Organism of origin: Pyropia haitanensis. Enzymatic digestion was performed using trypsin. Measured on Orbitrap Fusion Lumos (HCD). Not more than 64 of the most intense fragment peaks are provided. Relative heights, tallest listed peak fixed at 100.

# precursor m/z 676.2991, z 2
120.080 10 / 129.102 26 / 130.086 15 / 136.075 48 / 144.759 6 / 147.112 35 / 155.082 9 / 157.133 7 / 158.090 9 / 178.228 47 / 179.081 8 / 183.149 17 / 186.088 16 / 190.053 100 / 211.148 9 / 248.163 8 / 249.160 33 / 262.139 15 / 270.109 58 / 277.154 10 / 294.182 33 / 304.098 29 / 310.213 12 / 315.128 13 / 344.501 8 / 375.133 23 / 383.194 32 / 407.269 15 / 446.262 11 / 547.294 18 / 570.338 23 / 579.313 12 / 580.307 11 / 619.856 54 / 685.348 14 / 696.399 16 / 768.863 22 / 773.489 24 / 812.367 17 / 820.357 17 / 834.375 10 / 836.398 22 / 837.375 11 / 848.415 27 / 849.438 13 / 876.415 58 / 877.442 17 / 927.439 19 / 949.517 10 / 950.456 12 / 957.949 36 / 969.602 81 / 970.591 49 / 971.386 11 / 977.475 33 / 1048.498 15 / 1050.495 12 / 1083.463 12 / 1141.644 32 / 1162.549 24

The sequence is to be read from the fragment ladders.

The 2+ precursor ion, m/z 676.2991, has neutral mass 1350.584 Da.

For the y series, read from the C-terminus and start from water plus a proton (19.018):
y1 147.112: +128.094 = K
y2 294.182: +147.070 = F
y3 407.269: +113.087 = L/I
y4 570.338: +163.069 = Y
y5 685.348: +115.010 = D
y6 848.415: +163.067 = Y
y7 977.475: +129.060 = E
y8 1048.498: +71.023 = A
y9 1162.549: +114.051 = N
The last y ion falls 189.04 short of MH+, which corresponds to M(+15.99) with the terminal +42.01

The b series is read from the N-terminus and starts from a proton (1.007):
b1 190.053: +189.046 = M(+15.99) with the terminal +42.01
b2 304.098: +114.045 = N
b3 375.133: +71.035 = A

(ac)-M(ox)NAEYDYLFK matches; calculated mass 1350.580 Da. Telling L from I takes more than these masses.

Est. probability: 99%
Fragment assignments: immonium F (120.080), y1-18 (129.102), y1-17 (130.086), immonium Y (136.075), y1 (147.112), b1 (190.053), y2-17 (277.154), y2 (294.182), b2 (304.098), internal-NAE (315.128), b3 (375.133), y3 (407.269), y4 (570.338), y5 (685.348), y6 (848.415), y7 (977.475), y8 (1048.498), y9 (1162.549)
Apparently also in the isolation window: LPGDPVLITALDK, 2+, precursor 676.40. Ions: y2 (262.139), b4 (383.194), y4 (446.262), b6 (579.313), y9 (969.602), y11 (1141.644)